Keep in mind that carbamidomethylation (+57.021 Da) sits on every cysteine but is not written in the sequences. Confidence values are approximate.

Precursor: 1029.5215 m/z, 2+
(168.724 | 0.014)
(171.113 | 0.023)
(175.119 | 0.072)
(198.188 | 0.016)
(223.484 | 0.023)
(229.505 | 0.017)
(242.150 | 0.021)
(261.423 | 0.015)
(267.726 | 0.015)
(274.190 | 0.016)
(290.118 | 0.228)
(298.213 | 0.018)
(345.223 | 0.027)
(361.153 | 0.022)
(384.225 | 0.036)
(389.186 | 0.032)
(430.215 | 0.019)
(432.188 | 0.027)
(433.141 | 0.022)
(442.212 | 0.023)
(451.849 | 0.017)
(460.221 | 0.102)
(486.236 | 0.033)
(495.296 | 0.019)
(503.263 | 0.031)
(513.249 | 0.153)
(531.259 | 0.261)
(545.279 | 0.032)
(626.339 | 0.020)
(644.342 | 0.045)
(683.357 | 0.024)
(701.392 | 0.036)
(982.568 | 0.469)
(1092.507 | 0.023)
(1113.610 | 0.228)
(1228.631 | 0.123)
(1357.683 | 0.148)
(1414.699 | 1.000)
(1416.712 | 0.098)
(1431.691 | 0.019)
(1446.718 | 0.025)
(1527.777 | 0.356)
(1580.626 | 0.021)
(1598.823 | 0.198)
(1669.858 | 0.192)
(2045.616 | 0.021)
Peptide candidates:
* TGMVAAIGEDMPLANIEAVR [99%]
Calculated mass: 2057.0285 Da
Explained intensity: 88%
Bond coverage: 13 of 19
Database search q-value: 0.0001
Source protein: PfkB family carbohydrate kinase (NVIE_017270, A0A060HKJ0)
Observed mass: 2057.028 Da
Interpreted peaks:
mz,ion
171.11,int VA
175.12,y1
242.15,int VAA
274.19,y2
290.12,b3
345.22,y3
389.19,b4
433.14,int GEDM
442.21,b5-H2O
460.22,b5
503.26,a6
513.25,b6-H2O
531.26,b6
626.34,b7-H2O
644.34,b7
683.36,b8-H2O
701.39,y6
982.57,y9
1113.61,y10
1228.63,y11
1357.68,y12
1414.70,y13
1527.78,y14
1598.82,y15
1669.86,y16

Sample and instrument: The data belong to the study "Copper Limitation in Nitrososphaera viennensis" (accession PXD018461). The sample is from Nitrososphaera viennensis EN76. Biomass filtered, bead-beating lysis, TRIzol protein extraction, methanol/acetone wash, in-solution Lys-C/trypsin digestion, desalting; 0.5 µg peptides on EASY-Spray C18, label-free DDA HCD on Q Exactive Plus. Sample details: strain: EN76; material: cells; treatment: copper limitation (TETA chelator); time: 13 days; extract: TRIzol protein extract. Proteins were proteolysed with trypsin. Spectra were acquired on Q Exactive Plus. Where isotope peaks gave a fragment's charge, it was converted to its singly charged m/z.